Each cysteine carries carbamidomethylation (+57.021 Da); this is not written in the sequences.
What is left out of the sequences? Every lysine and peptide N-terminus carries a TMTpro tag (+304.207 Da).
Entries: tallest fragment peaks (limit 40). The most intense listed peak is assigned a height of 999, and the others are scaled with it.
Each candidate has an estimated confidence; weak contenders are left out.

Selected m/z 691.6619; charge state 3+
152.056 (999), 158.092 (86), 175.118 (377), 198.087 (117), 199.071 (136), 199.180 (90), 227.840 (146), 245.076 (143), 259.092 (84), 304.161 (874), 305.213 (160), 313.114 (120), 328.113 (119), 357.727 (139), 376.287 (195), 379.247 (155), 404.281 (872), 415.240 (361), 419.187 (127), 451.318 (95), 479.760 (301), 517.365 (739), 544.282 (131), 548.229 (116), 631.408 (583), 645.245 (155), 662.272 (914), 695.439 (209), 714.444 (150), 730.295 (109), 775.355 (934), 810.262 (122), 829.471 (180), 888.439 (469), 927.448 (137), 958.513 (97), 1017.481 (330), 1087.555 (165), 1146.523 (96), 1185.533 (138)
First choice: VLNT[+79.9663]DEELINEDER - 99%
Modified residues: phosphorylation on T4 | Mass error: +0.2 ppm | Explained intensity: 71% | Bonds covered: 12 of 13 | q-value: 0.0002 | Taxon: Homo sapiens | Neutral mass: 2071.964 Da | Order not shown by the fragments: T4-D5
Peak labels:
152.056 999 unknown
158.092 86 y1-NH3+
175.118 377 y1+
198.087 117 unknown
199.071 136 unknown
199.180 90 unknown
227.840 146 unknown
245.076 143 int. DE
259.092 84 int. EE
304.161 874 y2+
305.213 160 cleaved tag
313.114 120 unknown
328.113 119 unknown
357.727 139 unknown
376.287 195 a1+
379.247 155 unknown
404.281 872 b1+
415.240 361 unknown
419.187 127 y3+
451.318 95 unknown
479.760 301 unknown
517.365 739 b2+
544.282 131 unknown
548.229 116 y4+
631.408 583 b3+
645.245 155 y5-NH3+
662.272 914 y5+
695.439 209 unknown
714.444 150 b4-H3PO4+
730.295 109 unknown
775.355 934 y6+
810.262 122 unknown
829.471 180 b5-H3PO4+
888.439 469 y7+
927.448 137 b5+
958.513 97 b6-H3PO4+
1017.481 330 y8+
1087.555 165 b7-H3PO4+
1146.523 96 y9+
1185.533 138 b7+

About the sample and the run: Sample: Homo sapiens. Protease used: trypsin. Fragmented using HCD.